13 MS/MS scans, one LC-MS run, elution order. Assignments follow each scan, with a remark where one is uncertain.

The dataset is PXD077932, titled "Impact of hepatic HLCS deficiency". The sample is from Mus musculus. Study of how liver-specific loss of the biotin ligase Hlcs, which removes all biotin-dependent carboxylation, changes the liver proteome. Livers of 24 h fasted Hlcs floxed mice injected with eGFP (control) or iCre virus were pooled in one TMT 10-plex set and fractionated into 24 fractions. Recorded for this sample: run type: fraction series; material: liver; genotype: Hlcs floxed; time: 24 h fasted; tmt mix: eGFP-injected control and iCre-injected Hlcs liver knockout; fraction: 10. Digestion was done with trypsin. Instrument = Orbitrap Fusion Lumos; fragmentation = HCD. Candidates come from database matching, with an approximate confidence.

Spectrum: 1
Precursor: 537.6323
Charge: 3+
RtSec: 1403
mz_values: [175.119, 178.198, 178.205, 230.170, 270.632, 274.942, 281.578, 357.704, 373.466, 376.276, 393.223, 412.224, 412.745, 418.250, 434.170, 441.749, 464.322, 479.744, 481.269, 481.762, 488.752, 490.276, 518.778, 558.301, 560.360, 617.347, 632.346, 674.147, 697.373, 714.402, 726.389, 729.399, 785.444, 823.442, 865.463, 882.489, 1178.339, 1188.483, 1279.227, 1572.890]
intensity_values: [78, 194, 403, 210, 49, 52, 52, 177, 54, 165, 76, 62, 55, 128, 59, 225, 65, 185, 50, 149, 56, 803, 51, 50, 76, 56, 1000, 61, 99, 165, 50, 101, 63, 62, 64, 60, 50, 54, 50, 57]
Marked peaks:
ion	m/z
y1 +R	175.119
y6	617.347
y7 +P	714.402
y7++	357.704
y8 +A	785.444
y8++	393.223
y9 +P	882.489
y9++	441.749
y10++ +P	490.276
b2 +[+229.1629]-ST	418.250
b4 +VD	632.346
b5 +P	729.399
y7-NH3	697.373
y9-NH3	865.463
y10-H2O++	481.269
y10-NH3++	481.762
tag ion	230.170
Best hit: [+229.1629]-STVDPPAPSAGR[+14.0157]GR
Conf.: favoured
Measured neutral mass: 1609.875 Da

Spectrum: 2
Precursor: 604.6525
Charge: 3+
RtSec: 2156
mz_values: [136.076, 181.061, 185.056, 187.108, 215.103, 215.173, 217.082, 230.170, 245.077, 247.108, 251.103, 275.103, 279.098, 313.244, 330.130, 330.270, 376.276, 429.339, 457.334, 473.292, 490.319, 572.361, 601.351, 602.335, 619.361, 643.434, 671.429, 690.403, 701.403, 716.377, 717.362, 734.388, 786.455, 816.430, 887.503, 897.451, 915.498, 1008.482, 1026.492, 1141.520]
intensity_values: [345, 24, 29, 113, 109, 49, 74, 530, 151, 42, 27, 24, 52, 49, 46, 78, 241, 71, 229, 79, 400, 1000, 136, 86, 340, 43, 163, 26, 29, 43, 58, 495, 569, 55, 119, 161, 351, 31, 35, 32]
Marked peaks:
ion	m/z
y1 +K[+229.1629]	376.276
y2 +N	490.319
y3 +E	619.361
y4 +D	734.388
y5 +Y	897.451
y6 +E	1026.492
y7 +D	1141.520
b2 +K[+229.1629]V	457.334
b3 +D	572.361
b4 +V	671.429
b5 +D	786.455
b6 +E	915.498
y2-NH3	473.292
y3-H2O	601.351
y3-NH3	602.335
y4-H2O	716.377
y4-NH3	717.362
y6-H2O	1008.482
a1	330.270
a2	429.339
a4	643.434
a6	887.503
VD-CO internal	187.108
VD internal	215.103
DE-CO internal	217.082
DE internal	245.077
YD-CO internal	251.103
YD internal	279.098
DVD internal	330.130
Y immonium	136.076
tag ion	230.170
Best hit: K[+229.1629]VDVDEYDENK[+229.1629]
Conf.: favoured
Next best: [+229.1629]-KVDVDEYDENK[+229.1629], outside chance
Localization is not certain.
Measured neutral mass: 1810.936 Da

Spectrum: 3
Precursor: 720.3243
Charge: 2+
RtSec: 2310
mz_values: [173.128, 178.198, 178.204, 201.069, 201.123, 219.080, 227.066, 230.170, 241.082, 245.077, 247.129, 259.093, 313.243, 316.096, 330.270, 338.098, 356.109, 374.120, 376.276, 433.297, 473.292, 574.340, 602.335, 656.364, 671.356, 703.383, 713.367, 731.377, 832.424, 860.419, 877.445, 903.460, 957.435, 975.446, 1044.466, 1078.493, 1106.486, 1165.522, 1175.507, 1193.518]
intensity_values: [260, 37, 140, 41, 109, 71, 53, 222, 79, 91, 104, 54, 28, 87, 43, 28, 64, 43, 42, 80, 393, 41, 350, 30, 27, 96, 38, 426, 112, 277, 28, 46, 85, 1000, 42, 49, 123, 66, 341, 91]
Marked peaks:
ion	m/z
y2 +LD	247.129
b2 +K[+229.1629]D	473.292
b3 +E	602.335
b4 +E	731.377
b5 +E	860.419
b6 +D	975.446
b7 +M	1106.486
b8 +S	1193.518
b4-H2O	713.367
b6-H2O	957.435
b8-H2O	1175.507
a1	330.270
a3	574.340
a4	703.383
a5	832.424
a7	1078.493
a8	1165.522
SL-CO internal	173.128
MS-H2O internal	201.069
SL internal	201.123
MS internal	219.080
DE-H2O internal	227.066
EE-H2O internal	241.082
DE internal	245.077
EE internal	259.093
DEE-H2O internal	356.109
DEE internal	374.120
tag ion	230.170
Best hit: K[+229.1629]DEEEDMSLD
Conf.: probable
Monoisotopic mass: 1438.6336 Da
Measured neutral mass: 1438.634 Da
Order not fixed by the main ion series: K1-D2, L9-D10

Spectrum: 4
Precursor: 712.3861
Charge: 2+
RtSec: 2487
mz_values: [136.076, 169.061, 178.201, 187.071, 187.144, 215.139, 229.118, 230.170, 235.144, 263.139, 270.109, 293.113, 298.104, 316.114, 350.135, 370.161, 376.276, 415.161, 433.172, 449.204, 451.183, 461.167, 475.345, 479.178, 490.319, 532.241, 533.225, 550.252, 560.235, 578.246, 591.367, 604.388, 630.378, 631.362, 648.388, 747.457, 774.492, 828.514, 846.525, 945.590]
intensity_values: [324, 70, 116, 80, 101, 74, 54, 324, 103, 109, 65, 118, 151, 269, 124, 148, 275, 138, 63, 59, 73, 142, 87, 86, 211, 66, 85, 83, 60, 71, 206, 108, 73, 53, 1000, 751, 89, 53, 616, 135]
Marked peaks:
ion	m/z
y1 +K[+229.1629]	376.276
y2 +N	490.319
y3 +T	591.367
y4 +G	648.388
y5 +V	747.457
y6 +V	846.525
y7 +V	945.590
b2 +EG	187.071
b3 +E	316.114
b4 +Y	479.178
b5 +V	578.246
y4-H2O	630.378
y4-NH3	631.362
y6-H2O	828.514
b2-H2O	169.061
b3-H2O	298.104
b4-H2O	461.167
b5-H2O	560.235
a4	451.183
a5	550.252
YV-CO internal	235.144
YV internal	263.139
EY internal	293.113
GEY internal	350.135
GEYV internal	449.204
Y immonium	136.076
tag ion	230.170
Best hit: EGEYVVVGTNK[+229.1629]
Conf.: secure
Monoisotopic mass: 1422.7557 Da
Measured neutral mass: 1422.758 Da
Order not fixed by the main ion series: E1-G2

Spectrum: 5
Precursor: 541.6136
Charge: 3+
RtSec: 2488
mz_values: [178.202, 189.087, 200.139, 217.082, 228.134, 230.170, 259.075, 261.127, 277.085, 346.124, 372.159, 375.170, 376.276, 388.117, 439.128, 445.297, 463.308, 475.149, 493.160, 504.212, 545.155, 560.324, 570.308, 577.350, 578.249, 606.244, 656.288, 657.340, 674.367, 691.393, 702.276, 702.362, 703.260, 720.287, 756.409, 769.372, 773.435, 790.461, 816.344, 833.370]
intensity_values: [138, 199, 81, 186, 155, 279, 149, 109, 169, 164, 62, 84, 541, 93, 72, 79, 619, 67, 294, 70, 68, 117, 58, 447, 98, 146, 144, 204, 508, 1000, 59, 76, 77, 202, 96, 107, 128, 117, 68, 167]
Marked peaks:
ion	m/z
y1 +K[+229.1629]	376.276
y2 +S	463.308
y3 +N	577.350
y4 +N	691.393
y5 +V	790.461
b2 +SE	217.082
b3 +E	346.124
b4 +M[+15.9949]	493.160
b5 +L	606.244
b6 +N	720.287
b7 +I	833.370
y2-H2O	445.297
y3-NH3	560.324
y4-NH3	674.367
y5-NH3	773.435
b4-H2O	475.149
b6-CH4SO	656.288
b6-H2O	702.276
b6-NH3	703.260
b7-CH4SO	769.372
b7-NH3	816.344
a2	189.087
a5	578.249
LN-CO internal	200.139
LN internal	228.134
EM[+15.9949]-H2O internal	259.075
M[+15.9949]L internal	261.127
EM[+15.9949] internal	277.085
M[+15.9949]LN internal	375.170
EM[+15.9949]LN internal	504.212
tag ion	230.170
Best hit: SEEM[+15.9949]LNIVNNSK[+229.1629]
Conf.: secure
Monoisotopic mass: 1621.8184 Da
Measured neutral mass: 1621.819 Da
Order not fixed by the main ion series: S1-E2

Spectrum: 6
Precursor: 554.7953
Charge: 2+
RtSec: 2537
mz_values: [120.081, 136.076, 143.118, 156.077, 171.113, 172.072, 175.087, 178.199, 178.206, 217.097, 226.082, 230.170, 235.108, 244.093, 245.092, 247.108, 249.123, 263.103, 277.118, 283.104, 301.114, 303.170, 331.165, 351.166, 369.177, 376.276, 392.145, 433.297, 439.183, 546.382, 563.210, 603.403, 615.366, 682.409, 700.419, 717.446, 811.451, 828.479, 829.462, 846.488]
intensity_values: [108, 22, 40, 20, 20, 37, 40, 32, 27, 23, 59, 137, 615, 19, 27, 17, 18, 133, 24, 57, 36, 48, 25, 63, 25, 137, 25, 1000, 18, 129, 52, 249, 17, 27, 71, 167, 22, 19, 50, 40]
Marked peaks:
ion	m/z
y1 +K[+229.1629]	376.276
y2 +G	433.297
y3 +I	546.382
y4 +G	603.403
y5 +N	717.446
y6 +E	846.488
b2 +DF	263.103
b3 +E	392.145
b5 +NG	563.210
y5-NH3	700.419
y6-H2O	828.479
y6-NH3	829.462
b2-H2O	245.092
a2	235.108
GI-CO internal	143.118
GI internal	171.113
NG internal	172.072
EN-H2O internal	226.082
EN internal	244.093
FE-CO internal	249.123
FE internal	277.118
ENG-H2O internal	283.104
ENG internal	301.114
F immonium	120.081
tag ion	230.170
Best hit: DFENGIGK[+229.1629]
Conf.: secure
Monoisotopic mass: 1107.5763 Da
Measured neutral mass: 1107.576 Da
Order not fixed by the main ion series: D1-F2

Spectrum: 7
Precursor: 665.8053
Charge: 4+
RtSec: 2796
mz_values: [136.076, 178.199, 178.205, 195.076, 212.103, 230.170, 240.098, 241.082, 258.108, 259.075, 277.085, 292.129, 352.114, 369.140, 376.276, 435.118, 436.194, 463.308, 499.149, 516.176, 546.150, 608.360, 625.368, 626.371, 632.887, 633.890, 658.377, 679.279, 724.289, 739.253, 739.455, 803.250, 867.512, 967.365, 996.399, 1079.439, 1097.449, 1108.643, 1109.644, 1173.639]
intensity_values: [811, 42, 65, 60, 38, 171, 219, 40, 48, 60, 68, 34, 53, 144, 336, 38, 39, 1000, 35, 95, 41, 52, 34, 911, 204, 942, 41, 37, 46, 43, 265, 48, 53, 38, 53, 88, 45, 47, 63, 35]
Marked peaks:
ion	m/z
y1 +K[+229.1629]	376.276
y2 +S	463.308
y3 +Y	626.371
y4 +I	739.455
y5 +Q	867.512
b2 +EQ	258.108
y3-H2O	608.360
b2-H2O	240.098
b2-NH3	241.082
b3-H2O	369.140
b4-H2O	516.176
b7-H2O	803.250
EM[+15.9949]-H2O internal	259.075
EM[+15.9949] internal	277.085
YQ internal	292.129
M[+15.9949]GDD internal	435.118
Y immonium	136.076
tag ion	230.170
Best hit: EQEM[+15.9949]GDDLDQHTNTYQIYSK[+229.1629]
Conf.: probable
Monoisotopic mass: 2659.1911 Da
Measured neutral mass: 2659.192 Da
Order not fixed by the main ion series: E1-Q2, E3-Y15

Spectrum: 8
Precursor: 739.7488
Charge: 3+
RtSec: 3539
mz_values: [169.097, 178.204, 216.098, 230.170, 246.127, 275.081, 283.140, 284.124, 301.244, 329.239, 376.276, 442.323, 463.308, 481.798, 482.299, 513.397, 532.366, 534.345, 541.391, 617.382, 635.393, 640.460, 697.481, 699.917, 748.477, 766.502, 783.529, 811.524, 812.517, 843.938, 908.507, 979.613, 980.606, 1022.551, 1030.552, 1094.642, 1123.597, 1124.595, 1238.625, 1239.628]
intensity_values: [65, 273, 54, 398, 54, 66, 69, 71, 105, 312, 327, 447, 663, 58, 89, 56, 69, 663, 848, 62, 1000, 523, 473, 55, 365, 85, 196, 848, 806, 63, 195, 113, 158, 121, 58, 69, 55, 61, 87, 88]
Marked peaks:
ion	m/z
y1 +K[+229.1629]	376.276
y2 +S	463.308
y3 +A	534.345
y4 +T	635.393
y5 +L	748.477
y6 +C[+57.0215]	908.507
y7 +N	1022.551
y8 +T	1123.597
y9 +N[+0.9840]	1238.625
b1 +[+229.1629]-V	329.239
b2 +I	442.323
b3 +V	541.391
b4 +V	640.460
b5 +G	697.481
b6 +N	811.524
b8 +PA	979.613
b9 +N[+0.9840]	1094.642
y4-H2O	617.382
a1	301.244
a3	513.397
a6	783.529
PA internal	169.097
TN internal	216.098
NC[+57.0215] internal	275.081
NPA internal	283.140
PAN[+0.9840] internal	284.124
tag ion	230.170
y8 13C	1124.595
y9 13C	1239.628
Best hit: [+229.1629]-VIVVGNPAN[+0.9840]TNC[+57.0215]LTASK[+229.1629]
Conf.: favoured
Next best: [+229.1629]-VIVVGN[+0.9840]PANTNC[+57.0215]LTASK[+229.1629], outside chance
Localization is not certain.
Measured neutral mass: 2216.225 Da

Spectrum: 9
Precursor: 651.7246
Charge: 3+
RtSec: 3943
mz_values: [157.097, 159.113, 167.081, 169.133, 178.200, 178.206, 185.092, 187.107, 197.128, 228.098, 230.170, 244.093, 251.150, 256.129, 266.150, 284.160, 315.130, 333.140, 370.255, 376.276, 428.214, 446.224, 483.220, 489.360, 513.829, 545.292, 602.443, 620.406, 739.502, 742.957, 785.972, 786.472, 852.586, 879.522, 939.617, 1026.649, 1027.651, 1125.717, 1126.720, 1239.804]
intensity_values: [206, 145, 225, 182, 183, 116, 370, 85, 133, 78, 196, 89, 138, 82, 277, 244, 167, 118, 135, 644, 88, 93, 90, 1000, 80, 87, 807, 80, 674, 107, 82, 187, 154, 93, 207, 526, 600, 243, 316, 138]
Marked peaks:
ion	m/z
y1 +K[+229.1629]	376.276
y2 +L	489.360
y3 +L	602.443
y4 +H	739.502
y4++	370.255
y5 +L	852.586
y6 +S	939.617
y7 +S	1026.649
y7++	513.829
y8 +V	1125.717
y13++	785.972
b2 +VP	197.128
b3 +S	284.160
b3-H2O	266.150
a2	169.133
PS-CO internal	157.097
SV-CO internal	159.113
PS-H2O internal	167.081
PS internal	185.092
SV internal	187.107
LH internal	251.150
SSSA internal	333.140
tag ion	230.170
y7 13C	1027.651
y8 13C	1126.720
Best hit: VPSVSSSALVSSLHLLK[+229.1629]
Conf.: secure
Monoisotopic mass: 1952.1509 Da
Measured neutral mass: 1952.152 Da
Order not fixed by the main ion series: V1-P2, S5-L9

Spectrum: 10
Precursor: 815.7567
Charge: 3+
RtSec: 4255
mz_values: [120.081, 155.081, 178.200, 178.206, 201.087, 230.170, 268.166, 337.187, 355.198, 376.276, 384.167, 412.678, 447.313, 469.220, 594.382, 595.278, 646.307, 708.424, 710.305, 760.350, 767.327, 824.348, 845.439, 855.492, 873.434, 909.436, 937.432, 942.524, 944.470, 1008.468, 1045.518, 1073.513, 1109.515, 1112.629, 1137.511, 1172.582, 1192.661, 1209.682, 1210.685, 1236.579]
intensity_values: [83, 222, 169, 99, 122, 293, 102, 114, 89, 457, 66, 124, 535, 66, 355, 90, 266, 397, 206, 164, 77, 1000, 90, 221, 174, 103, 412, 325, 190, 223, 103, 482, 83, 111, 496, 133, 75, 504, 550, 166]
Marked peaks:
ion	m/z
y1 +K[+229.1629]	376.276
y2 +A	447.313
y3 +F	594.382
y4 +N	708.424
y5 +F	855.492
y6 +S	942.524
y8 +GL	1112.629
y9 +P	1209.682
b3 +[+229.1629]-SMM[+15.9949]	595.278
b4 +N[+0.9840]	710.305
b5 +G	767.327
b6 +G	824.348
b7 +L	937.432
b8 +A	1008.468
b9 +E	1137.511
b10 +V	1236.579
y9-NH3	1192.661
b4-CH4SO	646.307
b6-CH4SO	760.350
b7-CH4SO	873.434
b8-CH4SO	944.470
b9-CH4SO	1073.513
b10-CH4SO	1172.582
a7	909.436
a9	1109.515
PG internal	155.081
AE internal	201.087
PGL internal	268.166
PGLS internal	355.198
F immonium	120.081
tag ion	230.170
y9 13C	1210.685
Best hit: [+229.1629]-SMM[+15.9949]N[+0.9840]GGLAEVPGLSFNFAK[+229.1629]
Conf.: uncertain
Next best: [+229.1629]-SM[+15.9949]MN[+0.9840]GGLAEVPGLSFNFAK[+229.1629], uncertain
Localization is not certain.
Measured neutral mass: 2444.248 Da

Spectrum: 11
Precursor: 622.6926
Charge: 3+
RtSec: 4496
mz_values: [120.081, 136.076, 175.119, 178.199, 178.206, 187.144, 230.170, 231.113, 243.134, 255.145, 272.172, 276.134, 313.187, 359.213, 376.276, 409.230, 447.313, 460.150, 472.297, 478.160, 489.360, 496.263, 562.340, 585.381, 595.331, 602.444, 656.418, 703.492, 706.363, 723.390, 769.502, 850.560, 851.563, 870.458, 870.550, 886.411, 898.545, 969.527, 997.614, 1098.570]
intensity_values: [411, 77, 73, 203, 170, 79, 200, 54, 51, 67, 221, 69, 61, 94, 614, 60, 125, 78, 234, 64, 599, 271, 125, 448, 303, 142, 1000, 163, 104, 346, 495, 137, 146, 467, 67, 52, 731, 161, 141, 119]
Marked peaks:
ion	m/z
y1 +K[+229.1629]	376.276
y2 +L	489.360
y3 +L	602.444
y4 +T	703.492
y5 +F	850.560
b3 +QAL	313.187
DM[+15.9949]NT internal	478.160
F immonium	120.081
tag ion	230.170
y5 13C	851.563
Best hit: QALIDM[+15.9949]NTLFTLLK[+229.1629]
Conf.: probable
Monoisotopic mass: 1865.0535 Da
Measured neutral mass: 1865.056 Da
Order not fixed by the main ion series: Q1-L3, I4-L9

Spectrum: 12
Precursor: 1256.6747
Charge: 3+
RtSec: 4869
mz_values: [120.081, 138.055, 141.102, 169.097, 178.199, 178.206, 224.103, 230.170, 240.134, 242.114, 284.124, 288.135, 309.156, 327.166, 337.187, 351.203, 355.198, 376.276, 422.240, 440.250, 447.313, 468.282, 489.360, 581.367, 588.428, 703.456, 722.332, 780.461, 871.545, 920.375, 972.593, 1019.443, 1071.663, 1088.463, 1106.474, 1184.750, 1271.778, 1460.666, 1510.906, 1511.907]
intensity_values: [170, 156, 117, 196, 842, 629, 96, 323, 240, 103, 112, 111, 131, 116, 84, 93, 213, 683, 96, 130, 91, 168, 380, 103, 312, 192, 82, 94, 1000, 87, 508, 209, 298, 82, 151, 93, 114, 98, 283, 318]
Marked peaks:
ion	m/z
y1 +K[+229.1629]	376.276
y2 +I	489.360
y3 +V	588.428
y4 +D	703.456
y6 +PA	871.545
y7 +T	972.593
y8 +V	1071.663
y9 +L	1184.750
y10 +S	1271.778
y13 +PAA	1510.906
b9	920.375
b10 +V	1019.443
b11 +S	1106.474
b15	1460.666
b3-H2O	288.135
b11-H2O	1088.463
PA-CO internal	141.102
PA internal	169.097
SPG-H2O internal	224.103
PAA internal	240.134
SPG internal	242.114
PAD internal	284.124
PAAS internal	327.166
PGSL internal	355.198
PAASL internal	440.250
PGSLL internal	468.282
PGSLLL internal	581.367
F immonium	120.081
tag ion	230.170
y13 13C	1511.907
Best hit: ASFANEDGQVSPGSLLLAGAIAGMPAASLVTPADVIK[+229.1629]
Conf.: probable
Monoisotopic mass: 3767.0018 Da
Measured neutral mass: 3767.002 Da
Order not fixed by the main ion series: A1-Q9, P12-L15, L16-M24, P25-A27, P32-A33

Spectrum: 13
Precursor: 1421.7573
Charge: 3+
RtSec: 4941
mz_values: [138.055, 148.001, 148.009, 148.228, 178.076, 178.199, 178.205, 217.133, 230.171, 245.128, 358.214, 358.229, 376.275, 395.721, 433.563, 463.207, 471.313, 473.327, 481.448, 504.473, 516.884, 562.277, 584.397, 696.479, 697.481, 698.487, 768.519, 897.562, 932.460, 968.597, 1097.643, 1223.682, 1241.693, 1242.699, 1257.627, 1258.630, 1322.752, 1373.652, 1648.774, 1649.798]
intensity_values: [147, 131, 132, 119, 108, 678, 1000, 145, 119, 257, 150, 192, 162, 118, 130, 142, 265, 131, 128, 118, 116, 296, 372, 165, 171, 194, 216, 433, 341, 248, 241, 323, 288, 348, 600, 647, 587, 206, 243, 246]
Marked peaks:
ion	m/z
y3 +C[+57.0215]QR	463.207
y4 +V	562.277
y8	932.460
y11 +PLD	1257.627
b1 +[+229.1629]-Q	358.229
b2 +I	471.313
b3 +I	584.397
b4 +L	697.481
b5 +A	768.519
b6 +E	897.562
b7 +A	968.597
b8 +E	1097.643
b10 +GS	1241.693
b10-H2O	1223.682
b11-H2O	1322.752
PF-CO internal	217.133
PF internal	245.128
PFL internal	358.214
tag ion	230.171
b4 13C	698.487
b10 13C	1242.699
y11 13C	1258.630
Best hit: [+229.1629]-QIILAEAEGSVPFLVSATSGTTVLGAFDPLDAIADVC[+57.0215]QR via the M+2 peak
Conf.: probable
Monoisotopic mass: 4260.2191 Da
Measured neutral mass: 4262.250 Da (M+2 peak)
Order not fixed by the main ion series: G9-S10, V11-D28, P29-D31, A32-D35, C37-R39